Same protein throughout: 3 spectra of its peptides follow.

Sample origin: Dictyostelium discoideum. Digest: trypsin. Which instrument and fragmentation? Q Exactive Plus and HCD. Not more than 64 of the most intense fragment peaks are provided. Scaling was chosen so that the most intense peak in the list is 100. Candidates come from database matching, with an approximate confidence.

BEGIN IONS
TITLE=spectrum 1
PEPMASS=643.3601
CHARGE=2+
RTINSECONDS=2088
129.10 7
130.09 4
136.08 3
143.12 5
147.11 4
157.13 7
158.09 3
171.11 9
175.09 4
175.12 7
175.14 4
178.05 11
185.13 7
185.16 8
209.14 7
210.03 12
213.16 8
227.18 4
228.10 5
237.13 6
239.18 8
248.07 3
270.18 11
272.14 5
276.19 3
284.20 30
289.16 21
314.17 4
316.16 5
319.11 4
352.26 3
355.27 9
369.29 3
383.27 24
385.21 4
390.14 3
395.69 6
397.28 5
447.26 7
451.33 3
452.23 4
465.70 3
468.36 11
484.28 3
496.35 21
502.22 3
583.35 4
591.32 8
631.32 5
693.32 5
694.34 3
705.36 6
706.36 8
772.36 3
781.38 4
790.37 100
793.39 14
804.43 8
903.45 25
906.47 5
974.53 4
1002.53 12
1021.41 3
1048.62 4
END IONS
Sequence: LGIVLPSTTDNR
Conf.: almost certain
Assigned peaks: 143.12 (a2) | 158.09 (y1-NH3) | 171.11 (b2) | 175.12 (y1) | 185.16 (IV-CO internal) | 213.16 (IV internal) | 270.18 (GIV internal) | 272.14 (y2-NH3) | 284.20 (b3) | 289.16 (y2) | 355.27 (a4) | 383.27 (b4) | 395.69 (y7 2+) | 452.23 (y8 2+) | 468.36 (a5) | 496.35 (b5) | 502.22 (PSTTD internal) | 693.32 (y6) | 772.36 (y7-H2O) | 790.37 (y7) | 903.45 (y8) | 1002.53 (y9)

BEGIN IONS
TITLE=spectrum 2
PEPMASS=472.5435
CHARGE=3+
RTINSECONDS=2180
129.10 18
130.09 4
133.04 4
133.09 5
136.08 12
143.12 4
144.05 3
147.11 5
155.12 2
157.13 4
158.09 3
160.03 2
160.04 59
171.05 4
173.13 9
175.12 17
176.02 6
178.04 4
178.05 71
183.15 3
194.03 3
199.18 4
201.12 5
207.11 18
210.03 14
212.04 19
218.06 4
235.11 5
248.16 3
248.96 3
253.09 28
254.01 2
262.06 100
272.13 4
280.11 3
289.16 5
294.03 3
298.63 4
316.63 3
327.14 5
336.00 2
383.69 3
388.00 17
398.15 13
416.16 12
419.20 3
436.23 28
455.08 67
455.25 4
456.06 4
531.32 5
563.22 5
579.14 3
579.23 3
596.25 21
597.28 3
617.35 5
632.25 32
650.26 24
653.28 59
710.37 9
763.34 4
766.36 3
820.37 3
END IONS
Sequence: HDYFSLGC[+57.0215]FNR
Conf.: almost certain
Assigned peaks: 133.04 (Imm-C(cam)) | 136.08 (Imm-Y) | 158.09 (y1-NH3) | 175.12 (y1) | 253.09 (b2) | 272.13 (y2-NH3) | 289.16 (y2) | 298.63 (y4 2+) | 316.63 (b5-H2O 2+) | 327.14 (y5 2+) | 383.69 (y6 2+) | 398.15 (b3-H2O) | 416.16 (b3) | 419.20 (y3-NH3) | 436.23 (y3) | 563.22 (b4) | 579.23 (y4-NH3) | 596.25 (y4) | 632.25 (b5-H2O) | 650.26 (b5) | 653.28 (y5) | 763.34 (b6) | 766.36 (y6) | 820.37 (b7)

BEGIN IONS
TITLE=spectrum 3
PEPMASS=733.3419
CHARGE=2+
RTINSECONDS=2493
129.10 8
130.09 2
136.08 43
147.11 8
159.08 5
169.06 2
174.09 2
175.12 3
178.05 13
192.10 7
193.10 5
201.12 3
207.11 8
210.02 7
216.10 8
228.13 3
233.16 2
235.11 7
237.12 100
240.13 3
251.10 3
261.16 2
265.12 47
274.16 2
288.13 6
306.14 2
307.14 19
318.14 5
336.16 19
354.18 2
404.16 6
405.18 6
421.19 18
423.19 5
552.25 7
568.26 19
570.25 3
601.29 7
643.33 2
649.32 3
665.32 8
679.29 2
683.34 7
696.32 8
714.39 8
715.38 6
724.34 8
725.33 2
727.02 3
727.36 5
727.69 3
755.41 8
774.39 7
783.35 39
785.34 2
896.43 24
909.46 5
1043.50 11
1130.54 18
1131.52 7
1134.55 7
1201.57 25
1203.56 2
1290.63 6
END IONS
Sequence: TYASFLSQFNC[+57.0215]K
Conf.: almost certain
Assigned peaks: 129.10 (y1-H2O) | 130.09 (y1-NH3) | 136.08 (Imm-Y) | 147.11 (y1) | 159.08 (AS internal) | 201.12 (LS internal) | 207.11 (YA-CO internal) | 216.10 (SQ internal) | 233.16 (FL-CO internal) | 235.11 (YA internal) | 237.12 (a2) | 261.16 (FL internal) | 265.12 (b2) | 288.13 (ASF-H2O internal) | 306.14 (ASF internal) | 307.14 (y2) | 318.14 (b3-H2O) | 336.16 (b3) | 404.16 (y3-NH3) | 405.18 (b4-H2O) | 421.19 (y3) | 423.19 (b4) | 552.25 (b5-H2O) | 568.26 (y4) | 570.25 (b5) | 601.29 (y10 2+) | 665.32 (b6-H2O) | 679.29 (y5-NH3) | 683.34 (b6) | 696.32 (y5) | 724.34 (p-H2O 2+) | 783.35 (y6) | 896.43 (y7) | 1043.50 (y8) | 1130.54 (y9) | 1201.57 (y10)

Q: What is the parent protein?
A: SD-repeat containing protein B domain-containing protein (DDB_G0269618, Q55DL3).

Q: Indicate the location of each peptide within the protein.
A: TYASFLSQFNCK (98-109), HDYFSLGCFNR (193-203), LGIVLPSTTDNR (302-313).

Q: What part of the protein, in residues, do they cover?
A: Coverage = 35/397 residues = 9%.